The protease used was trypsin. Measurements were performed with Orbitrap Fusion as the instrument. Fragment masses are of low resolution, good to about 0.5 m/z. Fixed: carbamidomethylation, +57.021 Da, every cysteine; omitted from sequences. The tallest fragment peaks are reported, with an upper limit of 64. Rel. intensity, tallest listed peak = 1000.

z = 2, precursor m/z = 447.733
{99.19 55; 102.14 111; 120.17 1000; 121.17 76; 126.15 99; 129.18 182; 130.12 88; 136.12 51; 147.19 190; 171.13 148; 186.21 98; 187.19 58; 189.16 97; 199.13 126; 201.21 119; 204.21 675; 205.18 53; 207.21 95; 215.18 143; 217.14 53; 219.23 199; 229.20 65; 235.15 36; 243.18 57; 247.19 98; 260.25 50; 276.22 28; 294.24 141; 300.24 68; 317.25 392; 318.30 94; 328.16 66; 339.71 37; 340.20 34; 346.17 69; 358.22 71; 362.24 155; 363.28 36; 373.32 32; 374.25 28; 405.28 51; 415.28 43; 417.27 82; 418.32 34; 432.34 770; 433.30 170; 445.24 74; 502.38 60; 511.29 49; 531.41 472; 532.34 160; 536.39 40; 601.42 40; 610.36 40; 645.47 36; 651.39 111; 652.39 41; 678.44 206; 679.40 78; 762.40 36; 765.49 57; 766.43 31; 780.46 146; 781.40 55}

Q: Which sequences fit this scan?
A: ESFVDIGK (confidence 0.99)

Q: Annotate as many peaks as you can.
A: y1 (147.19), y2 (204.21), y3 (317.25), y4 (432.34), y5 (531.41), y6 (678.44), y7 (765.49), b2 (217.14), y1-H2O (129.18), y2-H2O (186.21), y3-NH3 (300.24), y4-NH3 (415.28), b2-H2O (199.13), b3-H2O (346.17), b4-H2O (445.24), a1 (102.14), a2 (189.16), immonium F (120.17), y4 iso1 (433.30), y5 iso1 (532.34), y6 iso1 (679.40), y7 iso1 (766.43)